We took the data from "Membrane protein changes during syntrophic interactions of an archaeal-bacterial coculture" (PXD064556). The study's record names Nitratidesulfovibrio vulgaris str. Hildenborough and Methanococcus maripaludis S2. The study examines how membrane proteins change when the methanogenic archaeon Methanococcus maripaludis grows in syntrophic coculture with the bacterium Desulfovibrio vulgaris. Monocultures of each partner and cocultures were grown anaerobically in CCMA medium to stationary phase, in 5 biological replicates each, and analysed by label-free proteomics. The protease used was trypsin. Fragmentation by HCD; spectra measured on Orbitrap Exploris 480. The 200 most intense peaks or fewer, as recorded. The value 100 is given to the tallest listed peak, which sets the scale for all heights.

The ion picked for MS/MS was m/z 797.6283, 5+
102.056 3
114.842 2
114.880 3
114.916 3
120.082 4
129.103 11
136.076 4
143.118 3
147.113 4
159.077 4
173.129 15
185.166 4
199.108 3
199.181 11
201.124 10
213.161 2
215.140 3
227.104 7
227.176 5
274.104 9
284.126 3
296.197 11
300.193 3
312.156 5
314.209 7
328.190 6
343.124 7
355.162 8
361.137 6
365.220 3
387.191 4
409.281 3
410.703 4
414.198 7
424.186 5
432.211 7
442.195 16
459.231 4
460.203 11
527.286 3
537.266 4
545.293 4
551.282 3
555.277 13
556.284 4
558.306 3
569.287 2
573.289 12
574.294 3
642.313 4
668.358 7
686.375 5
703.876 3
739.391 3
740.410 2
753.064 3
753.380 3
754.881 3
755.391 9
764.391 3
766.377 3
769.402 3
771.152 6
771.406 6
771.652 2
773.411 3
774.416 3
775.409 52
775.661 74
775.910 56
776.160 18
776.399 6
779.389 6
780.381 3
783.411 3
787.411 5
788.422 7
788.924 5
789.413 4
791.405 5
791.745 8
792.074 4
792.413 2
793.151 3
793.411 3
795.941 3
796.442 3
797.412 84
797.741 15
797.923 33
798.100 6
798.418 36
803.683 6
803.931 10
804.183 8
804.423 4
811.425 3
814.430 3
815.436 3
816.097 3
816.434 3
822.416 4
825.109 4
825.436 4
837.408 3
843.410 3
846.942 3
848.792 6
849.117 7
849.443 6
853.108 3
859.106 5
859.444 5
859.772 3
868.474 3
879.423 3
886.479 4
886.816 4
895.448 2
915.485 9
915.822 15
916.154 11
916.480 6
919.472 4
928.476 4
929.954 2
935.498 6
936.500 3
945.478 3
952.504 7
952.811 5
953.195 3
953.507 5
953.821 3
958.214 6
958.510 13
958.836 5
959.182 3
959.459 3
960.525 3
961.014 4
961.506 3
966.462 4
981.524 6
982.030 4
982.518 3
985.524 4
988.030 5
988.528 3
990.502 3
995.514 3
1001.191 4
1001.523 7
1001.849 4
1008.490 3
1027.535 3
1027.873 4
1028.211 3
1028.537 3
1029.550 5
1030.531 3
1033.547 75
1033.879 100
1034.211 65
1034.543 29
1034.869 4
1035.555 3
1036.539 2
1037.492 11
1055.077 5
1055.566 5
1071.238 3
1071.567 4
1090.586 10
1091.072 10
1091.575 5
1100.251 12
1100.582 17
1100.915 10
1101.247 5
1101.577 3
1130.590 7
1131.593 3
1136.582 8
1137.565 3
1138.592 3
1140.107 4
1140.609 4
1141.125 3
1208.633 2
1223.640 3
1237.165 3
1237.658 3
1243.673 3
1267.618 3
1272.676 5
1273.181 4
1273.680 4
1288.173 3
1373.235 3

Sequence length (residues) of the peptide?
It has 39 residues.

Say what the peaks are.
147.11 is y_1, 365.22 is y_3, 551.28 is y_5, 787.41 is y_7, 1029.55 is y_10, 1130.59 is y_11, 1243.67 is y_12, 703.88 is y_13²⁺, 739.39 is y_14²⁺, 795.94 is y_15²⁺, 981.52 is y_19²⁺, 1055.08 is y_20²⁺, 1090.59 is y_21²⁺, 1140.11 is y_22²⁺, 1208.63 is y_23²⁺, 1237.17 is y_24²⁺, 825.11 is y_24³⁺, 1272.68 is y_25²⁺, 848.79 is y_25³⁺, 915.49 is y_27³⁺, 1001.19 is y_29³⁺, 1033.55 is y_30³⁺, 1071.24 is y_31³⁺, 1100.25 is y_32³⁺, 159.08 is b_2, 274.10 is b_3, 361.14 is b_4, 460.20 is b_5, 573.29 is b_6, 686.38 is b_7, 773.41 is b_8, 886.48 is b_9, 129.10 is y_1-H2O, 201.12 is y_2-NH3, 769.40 is y_7-H2O, 343.12 is b_4-H2O, 442.20 is b_5-H2O, 555.28 is b_6-H2O, 668.36 is b_7-H2O, 755.39 is b_8-H2O, 868.47 is b_9-H2O, 1223.64 is b_12-NH3, 432.21 is a_5, 545.29 is a_6, 296.20 is LIS-H2O internal, 300.19 is SVL internal, 314.21 is LIS internal, 355.16 is PEQ internal, 102.06 is imm(E), 120.08 is imm(F), 136.08 is imm(Y), 556.28 is b_6-H2O+i, 574.29 is b_6+i, 774.42 is b_8+i, 796.44 is y_15²⁺+i, 825.44 is y_24³⁺+i, 915.82 is y_27³⁺+i, 916.15 is y_27³⁺+2i, 982.03 is y_19²⁺+i, 1001.52 is y_29³⁺+i, 1001.85 is y_29³⁺+2i, 1033.88 is y_30³⁺+i, 1034.21 is y_30³⁺+2i, 1034.54 is y_30³⁺+3i, 1071.57 is y_31³⁺+i, 1100.58 is y_32³⁺+i, 1100.92 is y_32³⁺+2i, 1101.25 is y_32³⁺+3i, 1131.59 is y_11+i, 1140.61 is y_22²⁺+i, 1237.66 is y_24²⁺+i, 1273.18 is y_25²⁺+i, 1273.68 is y_25²⁺+2i

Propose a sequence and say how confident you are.
- TGDSVLISIPEQSIAGHVAFGEGKLAYITGGKHVGEFAK, probability 99%

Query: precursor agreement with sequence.
The error is +6.5 ppm, given a calculated m/z of 797.6231.

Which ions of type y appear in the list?
y1, y3, y5, y7, y10, y11, y12, y13, y14, y15, y19, y20, y21, y22, y23, y24, y25, y27, y29, y30, y31 and y32.

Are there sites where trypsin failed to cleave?
Number missed: 2, directly after K24 and K32.